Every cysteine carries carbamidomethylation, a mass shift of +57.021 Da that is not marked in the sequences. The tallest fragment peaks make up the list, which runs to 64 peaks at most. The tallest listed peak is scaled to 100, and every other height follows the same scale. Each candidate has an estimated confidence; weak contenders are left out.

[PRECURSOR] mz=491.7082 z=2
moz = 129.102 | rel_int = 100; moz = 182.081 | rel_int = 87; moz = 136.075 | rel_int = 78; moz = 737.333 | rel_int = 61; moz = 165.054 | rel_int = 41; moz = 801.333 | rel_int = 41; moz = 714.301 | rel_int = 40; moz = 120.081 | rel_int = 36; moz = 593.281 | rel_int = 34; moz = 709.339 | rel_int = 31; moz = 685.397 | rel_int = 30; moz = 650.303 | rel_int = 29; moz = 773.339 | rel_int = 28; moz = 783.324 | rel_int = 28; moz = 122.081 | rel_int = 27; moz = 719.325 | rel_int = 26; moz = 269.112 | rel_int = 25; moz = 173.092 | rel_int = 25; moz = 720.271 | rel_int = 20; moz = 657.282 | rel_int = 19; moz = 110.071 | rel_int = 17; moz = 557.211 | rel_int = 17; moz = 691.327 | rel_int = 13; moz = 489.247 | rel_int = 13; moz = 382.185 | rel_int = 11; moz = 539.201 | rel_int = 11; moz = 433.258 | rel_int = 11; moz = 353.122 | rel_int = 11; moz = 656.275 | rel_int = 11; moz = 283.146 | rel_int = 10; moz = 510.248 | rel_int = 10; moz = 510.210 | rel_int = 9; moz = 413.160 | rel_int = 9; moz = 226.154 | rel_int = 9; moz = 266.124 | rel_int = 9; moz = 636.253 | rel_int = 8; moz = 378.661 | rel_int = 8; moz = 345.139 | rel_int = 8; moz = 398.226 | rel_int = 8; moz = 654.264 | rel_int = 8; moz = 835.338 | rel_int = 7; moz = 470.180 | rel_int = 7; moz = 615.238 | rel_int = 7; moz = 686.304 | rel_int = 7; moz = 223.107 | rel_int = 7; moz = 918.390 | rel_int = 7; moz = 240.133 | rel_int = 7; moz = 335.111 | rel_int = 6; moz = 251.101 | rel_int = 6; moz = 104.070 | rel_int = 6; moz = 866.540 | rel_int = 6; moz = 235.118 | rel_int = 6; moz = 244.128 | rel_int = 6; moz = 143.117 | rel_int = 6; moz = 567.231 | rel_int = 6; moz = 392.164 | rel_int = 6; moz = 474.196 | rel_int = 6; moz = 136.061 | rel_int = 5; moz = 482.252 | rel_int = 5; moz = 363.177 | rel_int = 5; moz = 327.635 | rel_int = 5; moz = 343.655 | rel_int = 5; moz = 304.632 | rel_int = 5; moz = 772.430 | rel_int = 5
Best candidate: FPHGAM(ox)GSY
Conf.: 0.99
Modified residues: oxidation on M6
Mass error: +0.4 ppm
Matched intensity: 55%
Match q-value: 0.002
From protein: Homeobox protein Nkx-2.4 (NKX2-4, Q9H2Z4)
Measured neutral mass: 981.402 Da
Ions assigned: 110.071 [H immonium], 120.081 [F immonium], 136.075 [Y immonium], 182.081 [y_1+], 251.101 [y_2-H2O+], 266.124 [internal-HGA], 269.112 [y_2+], 363.177 [internal-PHGA], 382.185 [b_3+], 392.164 [b_8-H2O++], 413.160 [internal-HGAM(ox)], 482.252 [a_5+], 510.210 [internal-PHGAM(ox)], 510.248 [b_5+], 567.231 [internal-PHGAM(ox)G], 593.281 [b_6-CH4SO+], 650.303 [b_7-CH4SO+], 657.282 [b_6+], 686.304 [a_7+], 714.301 [b_7+], 720.271 [y_7-H2O+], 737.333 [b_8-CH4SO+], 773.339 [a_8+], 783.324 [b_8-H2O+], 801.333 [b_8+], 835.338 [y_8+]

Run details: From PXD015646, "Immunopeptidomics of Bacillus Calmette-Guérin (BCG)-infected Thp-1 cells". No protease step here; the peptides were measured undigested. Acquisition instrument: Orbitrap Fusion Lumos.